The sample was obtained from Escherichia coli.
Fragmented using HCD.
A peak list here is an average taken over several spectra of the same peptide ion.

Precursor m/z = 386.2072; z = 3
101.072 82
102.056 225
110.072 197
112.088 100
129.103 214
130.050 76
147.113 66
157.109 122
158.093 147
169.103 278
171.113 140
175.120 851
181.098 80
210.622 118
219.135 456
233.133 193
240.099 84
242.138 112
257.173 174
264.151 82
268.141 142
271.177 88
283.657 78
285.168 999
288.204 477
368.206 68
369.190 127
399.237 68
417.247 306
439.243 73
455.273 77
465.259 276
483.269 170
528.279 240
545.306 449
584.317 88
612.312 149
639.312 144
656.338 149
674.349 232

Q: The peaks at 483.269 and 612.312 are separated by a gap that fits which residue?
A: Between the peaks lies a gap of 129.043, matching glutamate (E), for which the residue mass is 129.043.

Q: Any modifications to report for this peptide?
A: No, none.

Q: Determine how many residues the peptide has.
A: The peptide is 9 residues long.

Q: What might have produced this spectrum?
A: RQPTEQELR (99%)

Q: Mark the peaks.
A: 175.120 = y1, 288.204 = y2, 417.247 = y3, 545.306 = y4, 674.349 = y5, 285.168 = b2, 483.269 = b4, 242.138 = b4++, 612.312 = b5, 157.109 = y1-H2O, 158.093 = y1-NH3, 271.177 = y2-NH3, 399.237 = y3-H2O, 528.279 = y4-NH3, 264.151 = y4-H2O++, 656.338 = y5-H2O, 268.141 = b2-NH3, 465.259 = b4-H2O, 233.133 = b4-H2O++, 257.173 = a2, 455.273 = a4, 584.317 = a5, 101.072 = immonium Q, 102.056 = immonium E, 112.088 = immonium R-NH3

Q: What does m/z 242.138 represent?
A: m/z 242.138 represents b4++, namely the first 4 residues (RQPT), charge 2+.

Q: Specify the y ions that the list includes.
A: y1, y2, y3, y4 and y5.

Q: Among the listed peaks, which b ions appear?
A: b2, b4 and b5.

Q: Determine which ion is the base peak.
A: The ion b2 gives the peak at m/z 285.168; it corresponds to the first 2 residues (RQ), charge 1+.